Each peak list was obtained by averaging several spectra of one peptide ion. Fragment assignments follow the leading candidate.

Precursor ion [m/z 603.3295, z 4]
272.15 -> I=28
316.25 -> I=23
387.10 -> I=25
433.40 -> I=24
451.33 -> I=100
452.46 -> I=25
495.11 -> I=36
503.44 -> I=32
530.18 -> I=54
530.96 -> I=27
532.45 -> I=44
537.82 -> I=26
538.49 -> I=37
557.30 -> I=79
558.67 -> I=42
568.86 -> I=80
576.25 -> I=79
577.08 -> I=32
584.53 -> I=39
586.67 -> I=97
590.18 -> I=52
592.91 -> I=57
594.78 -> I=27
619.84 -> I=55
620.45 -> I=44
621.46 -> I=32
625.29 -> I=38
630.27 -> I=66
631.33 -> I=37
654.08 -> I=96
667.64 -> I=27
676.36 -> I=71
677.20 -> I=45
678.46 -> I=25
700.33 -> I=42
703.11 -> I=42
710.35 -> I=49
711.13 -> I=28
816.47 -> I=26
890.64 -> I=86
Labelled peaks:
y1: 451.33
y2: 538.49
y4 2+: 387.10
y8 2+: 619.84
y9 2+: 676.36
y13 2+: 890.64
b2: 532.45
b3 2+: 316.25
b9 2+: 630.27
b1 or y1-H2O: 433.40
y9-H2O 2+ or y3-H2O: 667.64
y1 isotope: 452.46
Candidate sequences:
- [+304.2054]-QVVADELLSYTDSFSK[+304.2054], 0.99
Modifications: an iTRAQ 8-plex tag on the N-terminus and an iTRAQ 8-plex tag on K16
Monoisotopic mass: 2409.2889 Da
Cleavages seen: 8 of 15
Protein's organism: Arabidopsis thaliana

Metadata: The sample is from Arabidopsis thaliana. How were the ions fragmented? By CID. Fragment tolerance: 0.5 m/z.